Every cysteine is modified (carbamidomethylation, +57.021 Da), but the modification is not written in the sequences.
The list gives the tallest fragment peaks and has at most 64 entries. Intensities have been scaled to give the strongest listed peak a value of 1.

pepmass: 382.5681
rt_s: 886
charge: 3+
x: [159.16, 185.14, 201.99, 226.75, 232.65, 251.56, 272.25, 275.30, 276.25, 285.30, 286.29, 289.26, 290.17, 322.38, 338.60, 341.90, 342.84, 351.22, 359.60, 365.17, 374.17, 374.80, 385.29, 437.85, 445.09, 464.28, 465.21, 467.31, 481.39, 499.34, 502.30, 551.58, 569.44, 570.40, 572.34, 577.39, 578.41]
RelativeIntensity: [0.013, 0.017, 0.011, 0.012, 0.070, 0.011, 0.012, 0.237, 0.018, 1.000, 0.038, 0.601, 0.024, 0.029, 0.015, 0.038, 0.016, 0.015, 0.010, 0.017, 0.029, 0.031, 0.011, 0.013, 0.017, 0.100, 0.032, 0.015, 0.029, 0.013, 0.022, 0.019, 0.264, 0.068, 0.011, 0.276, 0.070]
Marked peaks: b4(2+) (232.65), y5(2+) (285.30), b5(2+) (289.26), y6(2+) (341.90), b4 (464.28), b4 13C (465.21), y5 (569.44), y5 13C (570.40), b5 (577.39), b5 13C (578.41)
Leading candidate: RGHLLPSLPR
Confidence in the match: near certain, 99%
Modified residues: none
Formula: C51H88N18O12
Calculated mass: 1144.6829 Da
Share of listed intensity explained: 78%
Protein match: Mitochondrial SSU ribosomal protein (Tb11.02.0130, Q386Q7)
Position in protein: 471-480
Organism: Trypanosoma brucei
Observed mass: 1144.682 Da
Order not fixed by the main ion series: R1-L4, P6-R10

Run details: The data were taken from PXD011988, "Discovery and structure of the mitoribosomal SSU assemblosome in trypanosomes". This one is from Trypanosoma brucei brucei TREU927. Recorded for this sample: strain: TREU927; material: affinity-purified mitoribosomal small subunit assembly intermediate. Enzyme: trypsin. What were the spectra measured on? LTQ Orbitrap Elite. MS2 resolution: low (0.5 m/z tolerance).